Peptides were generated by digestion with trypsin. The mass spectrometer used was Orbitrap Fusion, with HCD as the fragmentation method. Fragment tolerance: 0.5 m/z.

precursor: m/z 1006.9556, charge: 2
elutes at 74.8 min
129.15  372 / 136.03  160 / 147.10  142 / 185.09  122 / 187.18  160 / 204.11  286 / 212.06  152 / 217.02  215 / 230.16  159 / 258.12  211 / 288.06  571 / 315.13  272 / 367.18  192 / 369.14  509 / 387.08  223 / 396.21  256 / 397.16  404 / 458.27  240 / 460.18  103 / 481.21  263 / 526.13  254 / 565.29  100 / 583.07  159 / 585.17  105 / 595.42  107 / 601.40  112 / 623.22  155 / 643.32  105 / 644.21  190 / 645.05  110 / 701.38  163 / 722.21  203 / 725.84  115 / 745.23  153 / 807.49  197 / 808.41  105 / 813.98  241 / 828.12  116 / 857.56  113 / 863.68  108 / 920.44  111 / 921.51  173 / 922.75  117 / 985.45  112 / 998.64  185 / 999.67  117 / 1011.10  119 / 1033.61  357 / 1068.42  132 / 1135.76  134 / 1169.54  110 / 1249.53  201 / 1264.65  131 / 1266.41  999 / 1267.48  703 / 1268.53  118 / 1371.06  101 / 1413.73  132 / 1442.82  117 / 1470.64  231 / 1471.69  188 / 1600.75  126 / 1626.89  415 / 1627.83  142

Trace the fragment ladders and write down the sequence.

The precursor at m/z 1006.9556, charge 2+, has a neutral mass of 2011.897 Da.

y series (read from the C-terminus; start 19.018, water plus a proton):
y1 147.10: +128.08 = K/Q
y2 204.11: +57.01 = G
y3 367.18: +163.07 = Y
y4 481.21: +114.03 = N
y5 644.21: +163.00 = Y
y6 807.49: +163.28 = Y
y7 921.51: +114.02 = N
y8 1068.42: +146.91 = F
y9 1169.54: +101.12 = T
y10 1266.41: +96.87 = P
y11 1413.73: +147.32 = F
y12 1470.64: +56.91 = G
Beyond the last y ion, up to the whole peptide (MH+): 542.26 = a gap that this step does not resolve

b series, N-terminal residue first, counted from a proton (1.007):
b2 258.12: +257.11 = a mass that would fit A + W, or E + K/Q, or R + T
b3 315.13: +57.01 = G

Given the precursor mass, the b ion at 315.13 and the y ion at 1470.64 break bonds that are 228.14 apart: a mass that would fit D + L/I, or E + V, or M + P, or N + N

What the steps support is [257.11]G[228.14]GFPTFNYYNYG(K/Q); they leave the rest open.

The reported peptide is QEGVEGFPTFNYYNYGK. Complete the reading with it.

- QE: calculated 257.101, observed 257.11
- VE: calculated 228.111, observed 228.14
The peptide's calculated mass is 2011.895 Da.

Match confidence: 99%
Peak assignments: 1266.41 is y10, 1267.48 is y10 isotope, 397.16 is b4-NH3, 129.15 is y1-H2O, 204.11 is y2, 315.13 is b3, 481.21 is y4, 396.21 is b4-H2O, 526.13 is b5-NH3, 1470.64 is y12, 258.12 is b2, 1249.53 is y10-NH3, 807.49 is y6, 367.18 is y3, 644.21 is y5, 1471.69 is y12 isotope, 921.51 is y7, 136.03 is immonium Y, 187.18 is y2-NH3, 230.16 is a2, 147.10 is y1, 1068.42 is y8, 1413.73 is y11, 1169.54 is y9, 808.41 is y6 isotope, 585.17 is y9++